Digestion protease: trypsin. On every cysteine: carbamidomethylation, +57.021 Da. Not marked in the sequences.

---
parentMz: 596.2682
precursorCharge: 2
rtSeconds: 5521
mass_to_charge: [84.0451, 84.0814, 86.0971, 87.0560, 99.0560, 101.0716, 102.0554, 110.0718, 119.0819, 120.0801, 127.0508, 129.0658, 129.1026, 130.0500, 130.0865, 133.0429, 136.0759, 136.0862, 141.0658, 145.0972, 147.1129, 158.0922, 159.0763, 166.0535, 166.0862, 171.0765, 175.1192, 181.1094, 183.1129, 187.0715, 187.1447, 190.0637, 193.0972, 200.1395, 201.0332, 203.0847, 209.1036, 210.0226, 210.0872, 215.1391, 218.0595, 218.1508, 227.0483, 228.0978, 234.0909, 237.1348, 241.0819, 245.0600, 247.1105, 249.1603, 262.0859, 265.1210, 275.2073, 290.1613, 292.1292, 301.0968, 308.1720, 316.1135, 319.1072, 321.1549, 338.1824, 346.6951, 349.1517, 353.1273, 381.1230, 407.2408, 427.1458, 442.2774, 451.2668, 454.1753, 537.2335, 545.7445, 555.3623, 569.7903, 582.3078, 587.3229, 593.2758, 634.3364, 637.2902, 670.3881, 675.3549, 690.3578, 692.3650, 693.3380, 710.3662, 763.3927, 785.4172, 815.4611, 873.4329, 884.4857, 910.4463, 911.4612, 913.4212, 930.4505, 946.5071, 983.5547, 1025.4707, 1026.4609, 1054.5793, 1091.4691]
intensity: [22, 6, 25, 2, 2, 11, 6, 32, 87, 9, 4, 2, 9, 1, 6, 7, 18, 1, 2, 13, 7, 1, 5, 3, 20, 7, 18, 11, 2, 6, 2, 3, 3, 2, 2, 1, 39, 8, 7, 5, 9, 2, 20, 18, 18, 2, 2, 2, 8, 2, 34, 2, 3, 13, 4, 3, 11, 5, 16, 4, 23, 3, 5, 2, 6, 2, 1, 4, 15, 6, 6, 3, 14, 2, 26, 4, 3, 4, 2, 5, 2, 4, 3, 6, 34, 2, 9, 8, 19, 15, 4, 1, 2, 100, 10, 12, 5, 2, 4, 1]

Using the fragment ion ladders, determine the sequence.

With m/z 596.2682 and charge 2+, the precursor has a neutral mass of 1190.522 Da.

Series: y; read from: C-terminus; start: water plus a proton (19.018):
y1 175.1192: +156.1014 = R
y2 338.1824: +163.0632 = Y
y3 451.2668: +113.0844 = L/I
y4 582.3078: +131.0410 = M
y5 710.3662: +128.0584 = Q
y6 873.4329: +163.0667 = Y
y7 930.4505: +57.0176 = G
Delta mass, final y ion to intact peptide (MH+): 261.08 = a gap that fits C(+57.02) + T, or M(+15.99) + N (order open)

b-ion series, N-terminus onward, starting at 1.007 (a proton):
b2 262.0859: +261.0786 = a gap that fits C(+57.02) + T, or M(+15.99) + N (order open)
b3 319.1072: +57.0213 = G

The steps fix [gap 261.0786]GYQMLYR, where a mass stands for residues that they leave open. Read L as L or I.

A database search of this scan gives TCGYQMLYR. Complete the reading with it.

261.0786 = TC[Carbamidomethyl] (calculated 261.078)
The peptide's calculated mass is 1190.521 Da.

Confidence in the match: 0.99
Peak identities:
m/z 84.0451: Q-NH3 immonium
m/z 86.0971: L/I immonium
m/z 101.0716: Q immonium
m/z 133.0429: C(cam) immonium
m/z 136.0759: Y immonium
m/z 158.0922: y1-NH3
m/z 175.1192: y1
m/z 234.0909: a2
m/z 262.0859: b2
m/z 301.0968: b3-H2O
m/z 319.1072: b3
m/z 321.1549: y2-NH3
m/z 338.1824: y2
m/z 349.1517: int(GYQ)
m/z 381.1230: int(CGY)
m/z 451.2668: y3
m/z 537.2335: y8-NH3++
m/z 545.7445: y8++
m/z 582.3078: y4
m/z 693.3380: y5-NH3
m/z 710.3662: y5
m/z 873.4329: y6
m/z 913.4212: y7-NH3
m/z 930.4505: y7